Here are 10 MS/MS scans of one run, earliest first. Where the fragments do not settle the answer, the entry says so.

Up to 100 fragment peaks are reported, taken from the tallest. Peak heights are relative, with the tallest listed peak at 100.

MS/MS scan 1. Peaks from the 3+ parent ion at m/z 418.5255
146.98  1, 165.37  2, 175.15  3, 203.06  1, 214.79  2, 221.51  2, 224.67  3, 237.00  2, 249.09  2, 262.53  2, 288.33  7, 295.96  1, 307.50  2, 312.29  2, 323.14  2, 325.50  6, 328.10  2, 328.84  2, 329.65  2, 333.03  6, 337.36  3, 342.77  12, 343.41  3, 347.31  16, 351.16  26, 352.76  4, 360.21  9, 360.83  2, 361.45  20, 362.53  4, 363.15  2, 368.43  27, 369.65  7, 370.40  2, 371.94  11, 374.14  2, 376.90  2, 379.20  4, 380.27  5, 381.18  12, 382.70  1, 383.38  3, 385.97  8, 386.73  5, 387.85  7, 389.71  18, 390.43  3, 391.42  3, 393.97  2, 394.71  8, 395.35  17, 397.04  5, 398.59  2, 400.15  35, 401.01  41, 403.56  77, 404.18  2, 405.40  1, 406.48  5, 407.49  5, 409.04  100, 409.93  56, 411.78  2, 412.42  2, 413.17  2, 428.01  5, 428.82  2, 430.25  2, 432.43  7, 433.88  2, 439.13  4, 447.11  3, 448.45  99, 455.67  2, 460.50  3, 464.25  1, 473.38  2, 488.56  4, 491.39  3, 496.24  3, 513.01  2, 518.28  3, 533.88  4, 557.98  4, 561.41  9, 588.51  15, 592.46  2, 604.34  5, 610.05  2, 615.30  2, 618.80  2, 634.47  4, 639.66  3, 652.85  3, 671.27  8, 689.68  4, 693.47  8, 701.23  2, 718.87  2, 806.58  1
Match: KM[+15.9949]ENC[+71.0371]LGESR
Conf.: 90%
Protein match: LIM domain and actin-binding protein 1 (LIMA1, Q9UHB6)
Annotated peaks:
- b_5²⁺, 347.31
- y_6²⁺, 368.43
- y_3, 391.42
- b_6²⁺, 403.56
- y_4, 448.45
- y_5, 561.41
- b_5, 693.47

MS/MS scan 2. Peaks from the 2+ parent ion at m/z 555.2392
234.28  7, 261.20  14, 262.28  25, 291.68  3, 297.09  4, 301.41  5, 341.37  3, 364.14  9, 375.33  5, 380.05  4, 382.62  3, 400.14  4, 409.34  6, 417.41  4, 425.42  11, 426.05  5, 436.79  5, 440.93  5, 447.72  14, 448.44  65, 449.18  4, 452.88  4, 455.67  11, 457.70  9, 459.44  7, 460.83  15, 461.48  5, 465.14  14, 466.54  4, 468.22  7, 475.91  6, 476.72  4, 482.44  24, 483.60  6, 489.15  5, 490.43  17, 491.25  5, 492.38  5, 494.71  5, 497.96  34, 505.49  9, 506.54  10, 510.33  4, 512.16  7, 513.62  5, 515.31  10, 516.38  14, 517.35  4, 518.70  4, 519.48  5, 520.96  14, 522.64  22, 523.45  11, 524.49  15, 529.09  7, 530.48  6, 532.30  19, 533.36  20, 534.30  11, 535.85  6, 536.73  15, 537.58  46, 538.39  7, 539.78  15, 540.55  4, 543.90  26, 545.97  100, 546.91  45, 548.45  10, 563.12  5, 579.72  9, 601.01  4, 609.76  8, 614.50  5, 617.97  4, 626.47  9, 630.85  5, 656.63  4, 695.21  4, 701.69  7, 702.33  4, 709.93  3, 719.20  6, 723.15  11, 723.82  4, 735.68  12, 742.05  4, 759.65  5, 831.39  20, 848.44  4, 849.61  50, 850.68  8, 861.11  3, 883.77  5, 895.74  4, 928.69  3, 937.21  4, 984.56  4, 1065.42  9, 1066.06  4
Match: MENC[+71.0371]LGESR
Conf.: 90%
Protein match: LIM domain and actin-binding protein 1 (LIMA1, Q9UHB6)
Annotated peaks:
- b_2, 261.20
- y_2, 262.28
- b_3, 375.33
- y_7²⁺, 425.42
- y_4, 448.44
- b_4-NH3, 532.30
- p-H2O²⁺, 545.97
- b_6-NH3, 702.33
- y_6, 735.68
- b_7-NH3 or y_7-H2O, 831.39
- b_7, 848.44
- y_7, 849.61
- y_7+i, 850.68

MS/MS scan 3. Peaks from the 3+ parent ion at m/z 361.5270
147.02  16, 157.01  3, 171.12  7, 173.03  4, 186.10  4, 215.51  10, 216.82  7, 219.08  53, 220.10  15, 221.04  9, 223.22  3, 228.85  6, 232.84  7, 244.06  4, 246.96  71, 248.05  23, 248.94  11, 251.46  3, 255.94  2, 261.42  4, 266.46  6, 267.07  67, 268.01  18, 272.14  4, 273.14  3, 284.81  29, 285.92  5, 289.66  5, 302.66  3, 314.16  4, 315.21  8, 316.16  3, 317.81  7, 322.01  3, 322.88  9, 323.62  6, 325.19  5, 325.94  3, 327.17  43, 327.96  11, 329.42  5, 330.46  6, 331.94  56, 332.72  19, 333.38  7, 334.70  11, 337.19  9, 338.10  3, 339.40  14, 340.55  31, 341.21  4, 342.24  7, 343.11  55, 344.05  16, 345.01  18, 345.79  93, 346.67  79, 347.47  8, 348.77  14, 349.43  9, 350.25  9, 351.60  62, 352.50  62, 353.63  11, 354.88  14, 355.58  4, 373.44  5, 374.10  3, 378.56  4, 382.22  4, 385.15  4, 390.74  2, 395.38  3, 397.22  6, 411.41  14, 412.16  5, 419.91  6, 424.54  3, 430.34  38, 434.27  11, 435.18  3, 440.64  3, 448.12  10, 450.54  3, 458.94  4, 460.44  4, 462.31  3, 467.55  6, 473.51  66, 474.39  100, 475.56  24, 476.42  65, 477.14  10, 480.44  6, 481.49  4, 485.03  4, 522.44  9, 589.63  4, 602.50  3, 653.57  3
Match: MLHVGDPSVK
Conf.: 75%
Annotated peaks:
- y_1, 147.02
- y_3-H2O, 315.21
- b_6²⁺, 327.17
- y_7²⁺, 351.60
- y_4, 430.34
- y_9²⁺, 476.42

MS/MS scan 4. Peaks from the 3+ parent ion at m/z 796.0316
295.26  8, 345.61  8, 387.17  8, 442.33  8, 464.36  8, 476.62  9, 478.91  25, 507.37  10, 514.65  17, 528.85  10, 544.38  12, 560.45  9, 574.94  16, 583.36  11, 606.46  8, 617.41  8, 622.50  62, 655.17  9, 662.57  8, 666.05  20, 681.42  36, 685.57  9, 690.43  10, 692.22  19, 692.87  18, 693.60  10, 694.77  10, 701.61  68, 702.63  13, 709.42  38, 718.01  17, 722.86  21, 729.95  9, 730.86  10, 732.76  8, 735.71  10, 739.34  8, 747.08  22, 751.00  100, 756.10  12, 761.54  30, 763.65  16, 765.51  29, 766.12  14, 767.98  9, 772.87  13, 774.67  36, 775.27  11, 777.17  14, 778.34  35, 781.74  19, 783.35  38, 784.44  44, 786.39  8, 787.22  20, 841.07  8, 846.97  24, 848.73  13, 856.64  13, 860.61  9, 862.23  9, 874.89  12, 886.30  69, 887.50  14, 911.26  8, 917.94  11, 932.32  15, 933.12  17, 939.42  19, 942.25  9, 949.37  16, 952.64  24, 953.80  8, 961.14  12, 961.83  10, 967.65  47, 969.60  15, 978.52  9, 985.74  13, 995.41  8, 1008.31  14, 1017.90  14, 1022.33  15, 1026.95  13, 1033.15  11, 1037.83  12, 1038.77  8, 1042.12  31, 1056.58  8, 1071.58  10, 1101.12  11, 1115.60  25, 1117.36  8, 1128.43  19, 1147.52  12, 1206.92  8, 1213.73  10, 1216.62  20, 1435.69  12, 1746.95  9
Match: LTESPC[+71.0371]ALVASQYGWSGNM[+15.9949]ER
Conf.: 90%
Protein match: Endoplasmin (HSP90B1, P14625)
Annotated peaks:
- b_10²⁺, 528.85
- y_5 or y_10²⁺, 622.50
- y_11²⁺, 666.05
- y_12²⁺, 701.61
- y_6, 709.42
- b_13²⁺, 718.01
- y_13²⁺, 751.00
- b_8, 886.30
- b_8+i, 887.50
- y_8, 952.64
- y_8+i, 953.80
- b_9-H2O, 967.65
- y_17²⁺, 978.52
- b_9, 985.74
- y_18²⁺, 1022.33
- b_19-H2O²⁺, 1033.15
- b_19²⁺, 1042.12
- b_10, 1056.58
- y_9, 1115.60
- b_16-H2O, 1746.95

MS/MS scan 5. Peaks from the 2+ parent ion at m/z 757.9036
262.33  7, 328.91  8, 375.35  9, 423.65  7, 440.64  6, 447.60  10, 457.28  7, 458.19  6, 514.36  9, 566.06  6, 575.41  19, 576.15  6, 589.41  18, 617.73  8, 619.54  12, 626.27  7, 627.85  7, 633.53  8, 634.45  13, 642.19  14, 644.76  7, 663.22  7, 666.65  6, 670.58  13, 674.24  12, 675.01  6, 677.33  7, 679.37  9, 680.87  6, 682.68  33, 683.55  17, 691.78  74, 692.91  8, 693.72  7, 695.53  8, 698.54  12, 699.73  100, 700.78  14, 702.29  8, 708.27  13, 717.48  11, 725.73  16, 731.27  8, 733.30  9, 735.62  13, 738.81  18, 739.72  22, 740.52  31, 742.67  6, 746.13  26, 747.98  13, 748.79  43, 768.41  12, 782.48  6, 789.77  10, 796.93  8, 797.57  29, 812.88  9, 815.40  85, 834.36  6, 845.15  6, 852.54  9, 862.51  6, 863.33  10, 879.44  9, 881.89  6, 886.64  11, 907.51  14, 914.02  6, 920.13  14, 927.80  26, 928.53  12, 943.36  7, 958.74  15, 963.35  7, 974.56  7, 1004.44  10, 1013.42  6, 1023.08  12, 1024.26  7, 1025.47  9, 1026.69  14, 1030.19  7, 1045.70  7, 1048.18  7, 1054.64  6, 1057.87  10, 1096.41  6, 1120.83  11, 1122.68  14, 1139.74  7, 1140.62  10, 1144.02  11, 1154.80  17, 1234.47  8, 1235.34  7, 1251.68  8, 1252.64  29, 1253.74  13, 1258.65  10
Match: unknown

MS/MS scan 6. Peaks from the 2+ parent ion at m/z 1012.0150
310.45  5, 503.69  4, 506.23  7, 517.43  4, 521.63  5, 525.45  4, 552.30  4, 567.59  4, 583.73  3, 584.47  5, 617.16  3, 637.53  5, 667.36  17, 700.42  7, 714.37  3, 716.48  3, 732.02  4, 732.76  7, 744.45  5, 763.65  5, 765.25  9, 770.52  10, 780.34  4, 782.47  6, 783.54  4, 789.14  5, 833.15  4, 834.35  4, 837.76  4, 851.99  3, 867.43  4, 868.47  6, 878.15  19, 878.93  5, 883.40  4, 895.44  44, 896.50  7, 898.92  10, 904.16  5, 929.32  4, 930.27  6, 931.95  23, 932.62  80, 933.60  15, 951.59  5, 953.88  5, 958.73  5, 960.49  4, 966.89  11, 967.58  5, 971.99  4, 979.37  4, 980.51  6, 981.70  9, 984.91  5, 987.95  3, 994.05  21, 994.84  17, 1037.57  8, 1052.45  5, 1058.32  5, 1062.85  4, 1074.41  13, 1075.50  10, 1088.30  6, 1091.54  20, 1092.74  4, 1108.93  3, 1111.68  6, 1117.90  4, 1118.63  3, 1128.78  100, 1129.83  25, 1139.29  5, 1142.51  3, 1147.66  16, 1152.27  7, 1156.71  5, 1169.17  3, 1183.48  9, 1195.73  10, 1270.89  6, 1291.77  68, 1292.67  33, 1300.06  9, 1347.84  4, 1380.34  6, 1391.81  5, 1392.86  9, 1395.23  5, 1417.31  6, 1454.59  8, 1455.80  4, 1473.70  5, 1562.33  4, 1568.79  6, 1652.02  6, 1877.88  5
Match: IIDINYYPVPEAC[+71.0371]LSNK
Conf.: 90%
Protein match: Ribonucleoside-diphosphate reductase large subunit (RRM1, P23921)
Annotated peaks:
- b_5-NH3, 552.30
- b_6-H2O, 714.37
- a_7, 867.43
- b_7, 895.44
- b_7+i, 896.50
- y_15²⁺, 898.92
- y_8, 932.62
- y_8+i, 933.60
- b_9, 1091.54
- y_10-NH3, 1111.68
- y_10, 1128.78
- y_10+i, 1129.83
- y_11, 1291.77
- y_11+i, 1292.67
- y_12, 1454.59
- y_13, 1568.79

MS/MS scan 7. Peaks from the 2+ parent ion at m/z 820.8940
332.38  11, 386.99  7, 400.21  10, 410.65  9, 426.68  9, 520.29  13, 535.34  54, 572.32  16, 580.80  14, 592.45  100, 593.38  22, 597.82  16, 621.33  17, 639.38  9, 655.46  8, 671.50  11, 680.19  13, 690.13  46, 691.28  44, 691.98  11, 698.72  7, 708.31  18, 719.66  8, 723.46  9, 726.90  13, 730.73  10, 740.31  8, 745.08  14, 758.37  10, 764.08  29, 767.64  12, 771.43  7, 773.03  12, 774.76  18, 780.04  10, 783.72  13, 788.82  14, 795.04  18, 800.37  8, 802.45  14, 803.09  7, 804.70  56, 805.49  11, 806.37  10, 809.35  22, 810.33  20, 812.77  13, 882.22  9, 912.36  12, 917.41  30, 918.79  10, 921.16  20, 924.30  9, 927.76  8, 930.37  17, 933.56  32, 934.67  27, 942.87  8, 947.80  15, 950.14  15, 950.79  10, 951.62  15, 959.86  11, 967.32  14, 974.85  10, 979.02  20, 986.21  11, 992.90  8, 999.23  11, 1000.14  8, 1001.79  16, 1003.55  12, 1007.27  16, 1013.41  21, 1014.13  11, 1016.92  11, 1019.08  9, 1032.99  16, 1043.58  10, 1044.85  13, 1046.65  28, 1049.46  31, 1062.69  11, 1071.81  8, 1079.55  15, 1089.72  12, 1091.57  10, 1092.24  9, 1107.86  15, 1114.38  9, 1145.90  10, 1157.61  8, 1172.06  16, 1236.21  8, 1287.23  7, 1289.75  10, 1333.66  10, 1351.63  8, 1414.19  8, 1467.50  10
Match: TSYGWIEIVGC[+71.0371]ADR
Conf.: 90%
Protein match: Glycine--tRNA ligase (GARS1, P41250)
Annotated peaks:
- y_4, 535.34
- y_5, 592.45
- y_5+i, 593.38
- b_6, 708.31
- y_7, 804.70
- y_8, 933.56
- y_9, 1046.65
- b_9, 1049.46
- y_11, 1289.75
- b_12-H2O, 1333.66
- b_12, 1351.63

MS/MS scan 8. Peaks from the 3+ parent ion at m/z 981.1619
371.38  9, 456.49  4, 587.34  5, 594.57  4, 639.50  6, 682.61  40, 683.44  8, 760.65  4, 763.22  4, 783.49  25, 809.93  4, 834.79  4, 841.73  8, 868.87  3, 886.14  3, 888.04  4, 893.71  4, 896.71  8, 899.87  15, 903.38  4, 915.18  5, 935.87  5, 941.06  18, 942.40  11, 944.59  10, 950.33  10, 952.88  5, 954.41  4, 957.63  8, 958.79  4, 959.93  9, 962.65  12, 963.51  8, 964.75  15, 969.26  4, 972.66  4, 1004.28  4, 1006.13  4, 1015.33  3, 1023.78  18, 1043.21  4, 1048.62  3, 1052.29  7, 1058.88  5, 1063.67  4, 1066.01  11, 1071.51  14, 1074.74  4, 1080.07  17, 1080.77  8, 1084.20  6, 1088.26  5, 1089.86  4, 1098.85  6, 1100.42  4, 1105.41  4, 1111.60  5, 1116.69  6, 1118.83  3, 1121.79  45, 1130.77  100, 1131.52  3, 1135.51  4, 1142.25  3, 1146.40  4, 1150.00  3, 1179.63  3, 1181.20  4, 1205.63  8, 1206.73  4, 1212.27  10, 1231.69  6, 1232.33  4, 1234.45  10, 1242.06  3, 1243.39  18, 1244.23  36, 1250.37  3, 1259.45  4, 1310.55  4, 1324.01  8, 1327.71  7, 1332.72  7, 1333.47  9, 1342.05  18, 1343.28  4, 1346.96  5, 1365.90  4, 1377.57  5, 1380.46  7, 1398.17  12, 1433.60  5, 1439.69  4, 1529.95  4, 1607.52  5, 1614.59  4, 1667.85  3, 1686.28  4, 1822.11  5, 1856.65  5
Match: QHFIQEEQILEIDC[+71.0371]TM[+15.9949]LTPEPVLK
Conf.: 90%
Protein match: Glycine--tRNA ligase (GARS1, P41250)
Annotated peaks:
- y_4, 456.49
- y_6, 682.61
- y_6+i, 683.44
- y_7 or b_6, 783.49
- y_8, 896.71
- b_14²⁺, 899.87
- b_15-H2O²⁺, 941.06
- b_15²⁺, 950.33
- b_16²⁺, 1023.78
- b_17²⁺ or y_18²⁺, 1080.07
- b_18-H2O²⁺, 1121.79
- b_18²⁺, 1130.77
- b_22²⁺, 1342.05
- b_23²⁺, 1398.17

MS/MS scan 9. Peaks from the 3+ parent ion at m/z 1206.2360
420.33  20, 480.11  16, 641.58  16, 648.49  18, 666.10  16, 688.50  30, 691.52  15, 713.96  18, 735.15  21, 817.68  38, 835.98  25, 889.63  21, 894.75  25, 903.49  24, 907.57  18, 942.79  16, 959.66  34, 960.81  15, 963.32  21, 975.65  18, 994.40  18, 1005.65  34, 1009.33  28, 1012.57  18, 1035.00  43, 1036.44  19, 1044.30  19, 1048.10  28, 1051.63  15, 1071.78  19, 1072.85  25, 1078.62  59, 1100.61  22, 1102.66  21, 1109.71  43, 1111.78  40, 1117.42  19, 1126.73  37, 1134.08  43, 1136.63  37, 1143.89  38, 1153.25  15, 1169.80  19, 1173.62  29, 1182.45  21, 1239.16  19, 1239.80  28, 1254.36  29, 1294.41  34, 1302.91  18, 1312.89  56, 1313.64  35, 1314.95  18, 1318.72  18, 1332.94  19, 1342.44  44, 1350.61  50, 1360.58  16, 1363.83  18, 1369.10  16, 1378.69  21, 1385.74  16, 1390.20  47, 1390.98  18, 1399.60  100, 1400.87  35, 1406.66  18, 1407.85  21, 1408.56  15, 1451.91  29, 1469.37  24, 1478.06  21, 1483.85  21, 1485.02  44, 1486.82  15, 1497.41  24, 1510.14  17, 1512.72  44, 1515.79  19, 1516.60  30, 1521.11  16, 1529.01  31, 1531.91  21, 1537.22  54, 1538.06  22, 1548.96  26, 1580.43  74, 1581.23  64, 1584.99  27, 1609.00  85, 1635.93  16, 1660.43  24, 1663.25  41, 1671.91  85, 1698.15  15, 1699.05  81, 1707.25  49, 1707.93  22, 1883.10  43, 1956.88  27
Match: EGITGPPADSSKPIGPDDAIDALSSDFTC[+71.0371]GSPTAAGK
Conf.: 90%
Protein match: Calpastatin (CAST, P20810)
Annotated peaks:
- y_8, 688.50
- b_19-H2O²⁺, 894.75
- b_19²⁺, 903.49
- b_10-H2O, 907.57
- y_10, 963.32
- b_11, 1012.57
- b_22-H2O²⁺, 1044.30
- b_23²⁺, 1109.71
- y_23²⁺, 1134.08
- b_24²⁺, 1153.25
- y_25²⁺, 1239.16
- b_26²⁺, 1254.36
- y_13, 1312.89
- b_27-H2O²⁺, 1318.72
- b_14, 1350.61
- y_28²⁺, 1390.20
- y_14, 1399.60
- b_15, 1407.85
- b_30-H2O²⁺, 1485.02
- b_16-H2O, 1486.82
- y_15, 1512.72
- y_31²⁺, 1531.91
- b_31²⁺, 1537.22
- y_32²⁺, 1580.43
- y_33²⁺, 1609.00
- b_34²⁺, 1671.91
- y_17, 1699.05
- b_35²⁺, 1707.25
- y_19, 1883.10

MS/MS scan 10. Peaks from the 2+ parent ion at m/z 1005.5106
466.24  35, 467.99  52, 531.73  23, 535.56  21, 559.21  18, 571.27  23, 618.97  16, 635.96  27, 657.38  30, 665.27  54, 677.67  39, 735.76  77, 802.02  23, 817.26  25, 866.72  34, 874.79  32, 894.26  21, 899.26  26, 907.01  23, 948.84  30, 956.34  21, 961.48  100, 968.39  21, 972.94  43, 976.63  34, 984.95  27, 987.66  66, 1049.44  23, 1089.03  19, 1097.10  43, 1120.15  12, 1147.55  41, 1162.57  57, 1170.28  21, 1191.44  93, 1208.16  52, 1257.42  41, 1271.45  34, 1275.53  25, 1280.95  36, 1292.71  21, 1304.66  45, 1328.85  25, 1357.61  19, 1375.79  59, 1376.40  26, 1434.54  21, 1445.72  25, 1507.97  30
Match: EMSC[+71.0371]IAEDVIIVTSSLTK
Conf.: 90%
Protein match: Coatomer subunit gamma-1 (COPG1, Q9Y678)
Annotated peaks:
- y_5, 535.56
- b_7-H2O, 817.26
- y_9, 961.48
- b_9, 1049.44
- b_10, 1162.57
- b_11, 1275.53
- y_12, 1304.66
- y_13, 1375.79

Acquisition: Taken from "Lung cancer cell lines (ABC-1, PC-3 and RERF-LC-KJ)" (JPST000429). Sample source (organism): Homo sapiens. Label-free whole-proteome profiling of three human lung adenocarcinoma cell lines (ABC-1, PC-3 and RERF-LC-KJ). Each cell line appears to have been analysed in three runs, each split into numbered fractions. Recorded for this sample: strain: PC-3; material: cells; health: lung adenocarcinoma. Digest: trypsin. Instrument and fragmentation method: LTQ Orbitrap, CID. Expect fragment mass errors of up to 0.5 m/z.